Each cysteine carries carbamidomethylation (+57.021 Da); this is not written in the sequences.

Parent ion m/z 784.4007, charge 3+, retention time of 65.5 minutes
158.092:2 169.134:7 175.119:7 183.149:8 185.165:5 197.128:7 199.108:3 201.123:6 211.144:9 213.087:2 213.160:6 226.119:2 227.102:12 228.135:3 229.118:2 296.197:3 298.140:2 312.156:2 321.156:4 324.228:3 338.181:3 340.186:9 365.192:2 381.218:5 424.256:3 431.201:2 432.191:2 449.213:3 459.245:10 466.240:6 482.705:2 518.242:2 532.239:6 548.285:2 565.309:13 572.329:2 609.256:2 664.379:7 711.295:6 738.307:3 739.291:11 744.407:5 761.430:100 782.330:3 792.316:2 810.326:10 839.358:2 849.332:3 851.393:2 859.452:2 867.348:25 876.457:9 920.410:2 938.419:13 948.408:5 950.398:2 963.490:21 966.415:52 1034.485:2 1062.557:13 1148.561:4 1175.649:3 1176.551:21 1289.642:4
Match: DLEEDHAGVPLIVSDPVVQYR
Estimated confidence: secure, 99%
PTMs: none; Elemental formula: C104H163N27O35; Order not fixed by the main ion series: D1-L2, E3-H6
Annotation: 175.12 is y1; 338.18 is y2; 466.24 is y3; 565.31 is y4; 664.38 is y5; 761.43 is y6; 381.22 is y6++; 876.46 is y7; 963.49 is y8; 1062.56 is y9; 1175.65 is y10; 229.12 is b2; 739.29 is b6; 810.33 is b7; 867.35 is b8; 966.42 is b9; 532.24 is b10++; 1176.55 is b11; 1289.64 is b12; 158.09 is y1-NH3; 321.16 is y2-NH3; 449.21 is y3-NH3; 548.29 is y4-NH3; 744.41 is y6-NH3; 792.32 is b7-H2O; 849.33 is b8-H2O; 948.41 is b9-H2O; 201.12 is a2; 711.30 is a6; 782.33 is a7; 839.36 is a8; 938.42 is a9; 1148.56 is a11; 169.13 is VP-CO internal; 183.15 is PL-CO internal; 185.17 is IV-CO internal; 197.13 is VP internal; 211.14 is PL internal; 213.09 is DP internal; 213.16 is IV internal; 228.14 is VQ internal; 296.20 is PVV internal; 312.16 is DPV internal; 324.23 is PLI internal; 365.19 is HAGV internal; 424.26 is PVVQ internal

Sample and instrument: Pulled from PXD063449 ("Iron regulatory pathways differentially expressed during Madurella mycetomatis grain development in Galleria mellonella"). In terms of species, the sample is from Madurella mycetomatis. Sample conditions: strain: MM55; material: mycelia; treatment: iron limitation; time: 7 days; medium: iron-deplete yeast nitrogen base with glucose and glutamine, pH 6.5; extract: SDS lysate, FASP tryptic digest. Peptides were generated by digestion with trypsin. Mass spectrometer Q Exactive, fragmentation HCD.